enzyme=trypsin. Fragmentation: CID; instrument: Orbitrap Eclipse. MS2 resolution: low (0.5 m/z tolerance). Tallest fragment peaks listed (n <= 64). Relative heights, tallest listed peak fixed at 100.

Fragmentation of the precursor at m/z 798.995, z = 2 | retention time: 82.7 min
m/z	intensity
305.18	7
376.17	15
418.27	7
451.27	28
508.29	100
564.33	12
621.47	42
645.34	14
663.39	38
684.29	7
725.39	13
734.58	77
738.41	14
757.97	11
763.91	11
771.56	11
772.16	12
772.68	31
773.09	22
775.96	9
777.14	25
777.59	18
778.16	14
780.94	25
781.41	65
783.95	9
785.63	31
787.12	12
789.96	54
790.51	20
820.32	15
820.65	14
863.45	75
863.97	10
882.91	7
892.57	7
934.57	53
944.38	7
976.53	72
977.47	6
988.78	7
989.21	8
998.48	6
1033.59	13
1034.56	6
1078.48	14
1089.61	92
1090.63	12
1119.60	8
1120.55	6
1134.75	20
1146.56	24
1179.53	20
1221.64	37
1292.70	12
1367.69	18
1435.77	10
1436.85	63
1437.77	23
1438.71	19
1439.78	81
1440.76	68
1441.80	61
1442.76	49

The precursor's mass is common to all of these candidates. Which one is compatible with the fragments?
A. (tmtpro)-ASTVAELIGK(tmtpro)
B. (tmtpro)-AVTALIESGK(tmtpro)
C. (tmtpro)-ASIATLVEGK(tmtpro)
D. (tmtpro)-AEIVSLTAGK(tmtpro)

Candidate A: (tmtpro)-ASTVAELIGK(tmtpro). Per candidate, the matched b and y ions number 15 for A, 6 for B, 7 for C and 6 for D.

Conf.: almost certain
Peak annotations: b1 at 376.17, y1 at 451.27, y2 at 508.29, b3 at 564.33, y3 at 621.47, b4-H2O at 645.34, b4 at 663.39, y4 at 734.58, precursor-H2O++ at 789.96, y5 or b6 at 863.45, y6 at 934.57, b7 at 976.53, b7 13C at 977.47, y7 at 1033.59, y7 13C at 1034.56, b8 at 1089.61, b8 13C at 1090.63, y8 at 1134.75, b9 at 1146.56, y9 at 1221.64